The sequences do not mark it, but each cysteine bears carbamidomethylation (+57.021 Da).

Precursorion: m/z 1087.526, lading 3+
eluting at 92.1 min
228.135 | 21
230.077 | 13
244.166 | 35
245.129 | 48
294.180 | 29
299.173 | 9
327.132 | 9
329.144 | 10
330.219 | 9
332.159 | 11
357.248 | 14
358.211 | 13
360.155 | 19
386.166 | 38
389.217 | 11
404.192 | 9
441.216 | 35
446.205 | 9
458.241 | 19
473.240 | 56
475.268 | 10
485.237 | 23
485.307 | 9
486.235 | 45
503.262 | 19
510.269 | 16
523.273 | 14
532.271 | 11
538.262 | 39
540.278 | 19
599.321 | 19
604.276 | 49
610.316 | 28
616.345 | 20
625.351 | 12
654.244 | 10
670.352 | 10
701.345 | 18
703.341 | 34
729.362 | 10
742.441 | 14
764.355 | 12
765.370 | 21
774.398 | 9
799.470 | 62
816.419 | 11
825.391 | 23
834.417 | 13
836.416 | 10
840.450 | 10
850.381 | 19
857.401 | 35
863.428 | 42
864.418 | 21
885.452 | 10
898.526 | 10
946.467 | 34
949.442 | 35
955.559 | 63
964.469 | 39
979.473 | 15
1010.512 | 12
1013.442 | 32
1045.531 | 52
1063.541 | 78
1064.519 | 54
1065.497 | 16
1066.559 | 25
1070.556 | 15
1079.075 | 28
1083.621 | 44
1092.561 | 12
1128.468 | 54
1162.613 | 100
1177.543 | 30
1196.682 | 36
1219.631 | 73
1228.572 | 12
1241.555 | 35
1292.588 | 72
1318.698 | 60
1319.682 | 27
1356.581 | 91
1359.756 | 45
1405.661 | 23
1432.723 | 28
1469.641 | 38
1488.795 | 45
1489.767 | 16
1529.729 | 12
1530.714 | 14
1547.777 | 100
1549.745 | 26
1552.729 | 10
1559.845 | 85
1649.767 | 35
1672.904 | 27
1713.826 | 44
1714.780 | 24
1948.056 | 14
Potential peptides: {"ASLEHPEVTVVGVNDPFIDLDYM(ox)VYM(ox)FK": 0.99}
Chemical formula: C149H222N32O46S2
Theoretical neutral mass: 3259.5457 Da
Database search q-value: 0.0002
Residues the ladder does not order: A1-H5, P6-E7, P16-F17, F27-K28
Interpreted peaks: 1162.613 b_11, 1547.777 b_15, 1356.581 y_10, 1063.541 b_10, 1219.631 b_12, 1292.588 y_10-CH4SO, 1318.698 b_13, 473.240 DPFI internal, 1128.468 y_8, 1045.531 b_10-H2O, 604.276 y_4, 245.129 PF internal, 863.428 b_8, 538.262 b_5, 964.469 b_9, 1469.641 y_11, 386.166 GVND internal, 857.401 y_13++, 244.166 a_3, 441.216 y_3, 949.442 y_7-CH4SO, 1241.555 y_9, 946.467 b_9-H2O, 703.341 y_5, 1013.442 y_7, 294.180 y_2, 610.316 b_12++, 1432.723 b_14, 1405.661 y_11-CH4SO, 765.370 b_15-H2O++, 850.381 y_6, 540.278 y_4-CH4SO, 360.155 DPF internal, 701.345 PFIDLD internal, 510.269 a_5, 523.273 b_10-H2O++, 1530.714 b_15-NH3, 358.211 PFI internal, 230.077 ND internal, 1010.512 b_19++, 625.351 PEVTVV internal, 764.355 b_7, 532.271 b_10++, 1552.729 y_12-CH4SO, 329.144 VND internal, 774.398 b_15++

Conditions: The protease here was trypsin. Fragmentation by HCD; spectra measured on Q Exactive HF-X.